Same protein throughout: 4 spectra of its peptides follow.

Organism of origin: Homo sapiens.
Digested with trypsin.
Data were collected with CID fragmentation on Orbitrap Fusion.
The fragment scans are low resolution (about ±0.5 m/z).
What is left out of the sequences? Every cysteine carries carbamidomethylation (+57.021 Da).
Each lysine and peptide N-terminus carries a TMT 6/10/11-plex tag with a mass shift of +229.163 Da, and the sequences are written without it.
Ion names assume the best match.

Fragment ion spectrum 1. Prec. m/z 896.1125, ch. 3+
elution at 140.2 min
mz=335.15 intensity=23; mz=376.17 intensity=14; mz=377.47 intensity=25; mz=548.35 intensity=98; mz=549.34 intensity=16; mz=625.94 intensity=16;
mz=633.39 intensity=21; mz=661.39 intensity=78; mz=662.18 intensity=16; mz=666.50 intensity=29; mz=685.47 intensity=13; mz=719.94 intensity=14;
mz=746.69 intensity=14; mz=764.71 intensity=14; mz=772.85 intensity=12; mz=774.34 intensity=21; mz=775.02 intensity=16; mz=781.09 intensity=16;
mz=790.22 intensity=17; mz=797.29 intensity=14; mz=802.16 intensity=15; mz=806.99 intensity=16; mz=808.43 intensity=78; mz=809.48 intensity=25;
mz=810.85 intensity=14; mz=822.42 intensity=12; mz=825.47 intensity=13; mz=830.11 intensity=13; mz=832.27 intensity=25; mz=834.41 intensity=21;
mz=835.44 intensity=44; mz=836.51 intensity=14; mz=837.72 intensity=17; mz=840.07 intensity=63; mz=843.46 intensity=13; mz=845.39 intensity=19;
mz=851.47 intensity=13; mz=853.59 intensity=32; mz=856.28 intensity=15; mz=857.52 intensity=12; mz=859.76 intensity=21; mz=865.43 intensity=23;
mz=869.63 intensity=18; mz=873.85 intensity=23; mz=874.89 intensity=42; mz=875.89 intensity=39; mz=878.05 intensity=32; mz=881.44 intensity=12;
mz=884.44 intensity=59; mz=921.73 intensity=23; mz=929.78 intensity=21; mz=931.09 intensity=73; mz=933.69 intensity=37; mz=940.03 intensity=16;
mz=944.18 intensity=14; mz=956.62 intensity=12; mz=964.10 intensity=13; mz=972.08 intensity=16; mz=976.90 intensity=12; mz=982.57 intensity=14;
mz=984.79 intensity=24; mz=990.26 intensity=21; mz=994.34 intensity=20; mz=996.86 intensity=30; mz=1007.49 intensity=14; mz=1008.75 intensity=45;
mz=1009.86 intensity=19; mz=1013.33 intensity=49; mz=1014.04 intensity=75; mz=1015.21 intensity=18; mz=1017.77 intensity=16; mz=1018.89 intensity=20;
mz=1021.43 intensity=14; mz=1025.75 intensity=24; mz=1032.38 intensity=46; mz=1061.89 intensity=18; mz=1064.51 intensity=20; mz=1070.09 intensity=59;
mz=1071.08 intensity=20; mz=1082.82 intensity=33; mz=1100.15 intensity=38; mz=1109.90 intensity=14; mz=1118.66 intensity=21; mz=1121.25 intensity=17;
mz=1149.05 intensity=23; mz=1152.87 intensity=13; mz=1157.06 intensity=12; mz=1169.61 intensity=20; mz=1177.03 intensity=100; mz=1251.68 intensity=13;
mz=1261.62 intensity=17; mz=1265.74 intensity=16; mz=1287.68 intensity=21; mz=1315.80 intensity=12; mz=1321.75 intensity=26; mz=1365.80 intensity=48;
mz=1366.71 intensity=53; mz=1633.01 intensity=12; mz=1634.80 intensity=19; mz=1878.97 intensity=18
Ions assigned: 335.15 -> y2, 548.35 -> y4, 661.39 -> y5, 808.43 -> y6, 1008.75 -> y8, 1321.75 -> y11, 933.69 -> b7, 1365.80 -> b11, 840.07 -> b14++, 1878.97 -> b16, 940.03 -> b16++, 1013.33 -> b17++, 1070.09 -> b18++, 1177.03 -> b20++, 931.09 -> b16-H2O++, 549.34 -> y4 isotope, 809.48 -> y6 isotope, 1009.86 -> y8 isotope
Top candidate: LSGAYLVDDSDPDTSLFINVCR (high, 99%)

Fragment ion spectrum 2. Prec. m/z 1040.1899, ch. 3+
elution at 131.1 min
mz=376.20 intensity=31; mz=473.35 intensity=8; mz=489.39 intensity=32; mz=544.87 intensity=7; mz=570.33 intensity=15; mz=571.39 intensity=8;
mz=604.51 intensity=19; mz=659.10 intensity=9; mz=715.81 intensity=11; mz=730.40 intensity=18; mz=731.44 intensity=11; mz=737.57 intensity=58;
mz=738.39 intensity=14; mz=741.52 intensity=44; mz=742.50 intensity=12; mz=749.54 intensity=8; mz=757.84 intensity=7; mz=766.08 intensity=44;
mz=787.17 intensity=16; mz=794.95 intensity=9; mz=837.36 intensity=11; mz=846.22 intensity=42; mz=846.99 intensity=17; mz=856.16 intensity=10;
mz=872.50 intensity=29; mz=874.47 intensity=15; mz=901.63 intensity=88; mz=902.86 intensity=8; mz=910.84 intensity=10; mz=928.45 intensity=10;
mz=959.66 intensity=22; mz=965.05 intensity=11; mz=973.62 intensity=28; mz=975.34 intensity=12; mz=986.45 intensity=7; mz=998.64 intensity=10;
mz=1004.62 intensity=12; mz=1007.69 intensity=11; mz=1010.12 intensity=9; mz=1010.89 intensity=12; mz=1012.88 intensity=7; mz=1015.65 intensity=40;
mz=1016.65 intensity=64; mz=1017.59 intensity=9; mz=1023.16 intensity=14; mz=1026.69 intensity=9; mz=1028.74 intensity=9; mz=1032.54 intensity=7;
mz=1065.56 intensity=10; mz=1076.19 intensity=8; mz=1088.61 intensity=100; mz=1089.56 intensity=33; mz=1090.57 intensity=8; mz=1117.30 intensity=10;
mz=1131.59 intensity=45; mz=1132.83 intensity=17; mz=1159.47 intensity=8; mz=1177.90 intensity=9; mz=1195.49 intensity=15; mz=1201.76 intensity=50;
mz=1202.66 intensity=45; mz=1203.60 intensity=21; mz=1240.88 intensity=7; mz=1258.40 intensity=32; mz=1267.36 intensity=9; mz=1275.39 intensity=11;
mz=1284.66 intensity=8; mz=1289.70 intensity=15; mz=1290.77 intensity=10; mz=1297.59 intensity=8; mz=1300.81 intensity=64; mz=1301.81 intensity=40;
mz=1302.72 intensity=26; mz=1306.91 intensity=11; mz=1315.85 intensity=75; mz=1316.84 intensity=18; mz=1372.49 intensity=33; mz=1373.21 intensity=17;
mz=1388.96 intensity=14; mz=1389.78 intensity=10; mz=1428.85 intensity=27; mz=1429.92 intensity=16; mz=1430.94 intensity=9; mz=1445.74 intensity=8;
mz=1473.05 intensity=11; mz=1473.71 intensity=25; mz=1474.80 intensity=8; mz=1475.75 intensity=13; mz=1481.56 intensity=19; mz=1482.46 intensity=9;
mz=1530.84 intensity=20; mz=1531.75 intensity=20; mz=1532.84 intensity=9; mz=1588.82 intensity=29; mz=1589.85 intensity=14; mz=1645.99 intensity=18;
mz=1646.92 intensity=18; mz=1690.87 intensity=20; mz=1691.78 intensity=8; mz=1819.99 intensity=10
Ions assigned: 376.20 -> y1, 489.39 -> y2, 604.51 -> y3, 741.52 -> y4, 872.50 -> y5, 1032.54 -> y6, 1131.59 -> y7, 1202.66 -> y8, 1289.70 -> y9, 1473.71 -> y11, 737.57 -> y11++, 1530.84 -> y12, 766.08 -> y12++, 1690.87 -> y13, 846.22 -> y13++, 959.66 -> y15++, 1275.39 -> y21++, 1388.96 -> y23++, 570.33 -> b3, 730.40 -> b4, 874.47 -> b6, 973.62 -> b7, 1088.61 -> b8, 544.87 -> b8++, 1201.76 -> b9, 1300.81 -> b10, 1428.85 -> b11, 1588.82 -> b12, 794.95 -> b12++, 1645.99 -> b13, 1258.40 -> b21++, 1315.85 -> b22++, 1372.49 -> b23++, 731.44 -> b4 isotope, 742.50 -> y4 isotope, 1089.56 -> b8 isotope, 1203.60 -> y8 isotope, 1290.77 -> y9 isotope, 1301.81 -> b10 isotope, 1429.92 -> b11 isotope, 1474.80 -> y11 isotope, 1531.75 -> y12 isotope, 1589.85 -> b12 isotope, 1646.92 -> b13 isotope, 1691.78 -> y13 isotope
Top candidate: INICGSVDIVQCGPSSAVCMHDLK (high, 99%)

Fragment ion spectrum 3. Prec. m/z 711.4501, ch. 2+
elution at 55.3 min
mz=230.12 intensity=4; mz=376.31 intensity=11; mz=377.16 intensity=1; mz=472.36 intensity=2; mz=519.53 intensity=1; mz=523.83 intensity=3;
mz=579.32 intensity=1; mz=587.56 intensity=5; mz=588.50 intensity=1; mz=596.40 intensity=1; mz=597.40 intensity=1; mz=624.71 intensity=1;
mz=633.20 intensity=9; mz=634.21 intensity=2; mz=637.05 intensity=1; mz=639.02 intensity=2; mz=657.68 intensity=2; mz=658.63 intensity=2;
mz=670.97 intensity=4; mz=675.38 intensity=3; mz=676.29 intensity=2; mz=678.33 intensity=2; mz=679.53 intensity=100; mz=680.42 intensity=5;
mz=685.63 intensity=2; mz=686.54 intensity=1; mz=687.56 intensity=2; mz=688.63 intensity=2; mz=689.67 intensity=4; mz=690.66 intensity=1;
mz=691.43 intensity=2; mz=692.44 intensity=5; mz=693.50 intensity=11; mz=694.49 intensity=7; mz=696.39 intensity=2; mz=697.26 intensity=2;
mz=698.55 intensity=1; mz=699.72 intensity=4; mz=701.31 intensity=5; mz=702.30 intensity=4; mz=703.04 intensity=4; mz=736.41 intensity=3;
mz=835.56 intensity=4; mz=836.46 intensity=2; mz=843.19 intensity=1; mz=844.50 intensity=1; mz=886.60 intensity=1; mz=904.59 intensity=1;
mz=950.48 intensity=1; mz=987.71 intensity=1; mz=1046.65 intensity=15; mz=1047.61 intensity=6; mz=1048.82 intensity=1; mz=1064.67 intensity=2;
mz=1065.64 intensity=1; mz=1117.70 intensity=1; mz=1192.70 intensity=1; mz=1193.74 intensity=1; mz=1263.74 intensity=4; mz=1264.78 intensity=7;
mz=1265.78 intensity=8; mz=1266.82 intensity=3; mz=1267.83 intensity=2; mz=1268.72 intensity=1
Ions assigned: 376.31 -> y1, 679.53 -> y4, 736.41 -> y5, 835.56 -> y6, 587.56 -> b1, 1046.65 -> b6, 523.83 -> b6++, 377.16 -> y1 isotope, 588.50 -> b1 isotope, 680.42 -> y4 isotope, 836.46 -> y6 isotope, 1047.61 -> b6 isotope
Top candidate: KVGTSDK (fairly high, 95%)

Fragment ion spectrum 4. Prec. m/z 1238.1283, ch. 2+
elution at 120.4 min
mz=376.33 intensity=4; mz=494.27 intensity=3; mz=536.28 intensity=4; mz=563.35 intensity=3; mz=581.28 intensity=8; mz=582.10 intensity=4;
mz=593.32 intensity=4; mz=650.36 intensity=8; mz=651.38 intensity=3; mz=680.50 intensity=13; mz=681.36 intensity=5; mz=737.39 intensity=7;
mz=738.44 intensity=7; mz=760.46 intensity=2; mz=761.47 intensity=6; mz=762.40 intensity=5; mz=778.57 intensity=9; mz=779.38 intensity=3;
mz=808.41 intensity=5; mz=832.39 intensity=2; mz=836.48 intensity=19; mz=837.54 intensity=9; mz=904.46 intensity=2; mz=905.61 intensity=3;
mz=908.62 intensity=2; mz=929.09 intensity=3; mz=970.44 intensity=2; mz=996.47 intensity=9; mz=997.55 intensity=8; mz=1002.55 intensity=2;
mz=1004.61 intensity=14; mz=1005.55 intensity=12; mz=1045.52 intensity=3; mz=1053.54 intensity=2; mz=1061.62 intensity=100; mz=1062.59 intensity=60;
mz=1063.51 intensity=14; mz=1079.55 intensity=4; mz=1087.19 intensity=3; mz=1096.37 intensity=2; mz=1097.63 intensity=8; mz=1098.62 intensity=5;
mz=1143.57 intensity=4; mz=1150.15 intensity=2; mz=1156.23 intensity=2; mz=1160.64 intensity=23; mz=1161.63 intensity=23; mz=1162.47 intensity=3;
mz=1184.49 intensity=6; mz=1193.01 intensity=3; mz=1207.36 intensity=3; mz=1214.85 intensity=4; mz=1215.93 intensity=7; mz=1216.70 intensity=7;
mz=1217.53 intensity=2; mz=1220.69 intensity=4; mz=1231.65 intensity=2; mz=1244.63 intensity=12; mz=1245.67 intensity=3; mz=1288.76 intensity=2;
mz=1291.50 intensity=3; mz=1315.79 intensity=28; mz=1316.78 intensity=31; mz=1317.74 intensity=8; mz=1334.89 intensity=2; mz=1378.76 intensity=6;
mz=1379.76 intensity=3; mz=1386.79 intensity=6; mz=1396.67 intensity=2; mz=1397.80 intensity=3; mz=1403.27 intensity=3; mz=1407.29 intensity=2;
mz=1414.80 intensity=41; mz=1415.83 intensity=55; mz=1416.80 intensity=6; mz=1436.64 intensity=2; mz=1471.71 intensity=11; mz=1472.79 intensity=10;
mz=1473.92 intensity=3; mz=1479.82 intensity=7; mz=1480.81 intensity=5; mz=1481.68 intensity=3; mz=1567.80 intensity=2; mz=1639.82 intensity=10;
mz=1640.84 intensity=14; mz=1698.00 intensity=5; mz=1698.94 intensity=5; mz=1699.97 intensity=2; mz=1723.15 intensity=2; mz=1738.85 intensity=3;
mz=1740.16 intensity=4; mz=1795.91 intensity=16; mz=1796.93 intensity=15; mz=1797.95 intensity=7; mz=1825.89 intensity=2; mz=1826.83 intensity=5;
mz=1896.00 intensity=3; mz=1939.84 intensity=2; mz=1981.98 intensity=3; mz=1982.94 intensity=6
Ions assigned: 376.33 -> y1, 536.28 -> y2, 593.32 -> y3, 650.36 -> y4, 778.57 -> y5, 1004.61 -> y7, 1061.62 -> y8, 1160.64 -> y9, 1231.65 -> y10, 1378.76 -> y11, 1479.82 -> y12, 1639.82 -> y13, 1738.85 -> y14, 1795.91 -> y15, 1981.98 -> y17, 494.27 -> b2, 581.28 -> b3, 680.50 -> b4, 737.39 -> b5, 836.48 -> b6, 996.47 -> b7, 1097.63 -> b8, 1244.63 -> b9, 1315.79 -> b10, 1414.80 -> b11, 1471.71 -> b12, 1698.00 -> b14, 1825.89 -> b15, 1939.84 -> b17, 760.46 -> y5-H2O, 761.47 -> y5-NH3, 1143.57 -> y9-NH3, 563.35 -> b3-H2O, 1079.55 -> b8-H2O, 1396.67 -> b11-H2O, 1216.70 -> a9, 1386.79 -> a11, 582.10 -> b3 isotope, 651.38 -> y4 isotope, 681.36 -> b4 isotope, 779.38 -> y5 isotope, 837.54 -> b6 isotope, 1062.59 -> y8 isotope, 1098.62 -> b8 isotope, 1245.67 -> b9 isotope, 1379.76 -> y11 isotope, 1472.79 -> b12 isotope, 1480.81 -> y12 isotope, 1698.94 -> b14 isotope, 1796.93 -> y15 isotope
Top candidate: TYSVGVCTFAVGPEQGGCK (high, 99%)

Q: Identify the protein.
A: Cation-independent mannose-6-phosphate receptor (IGF2R, P11717).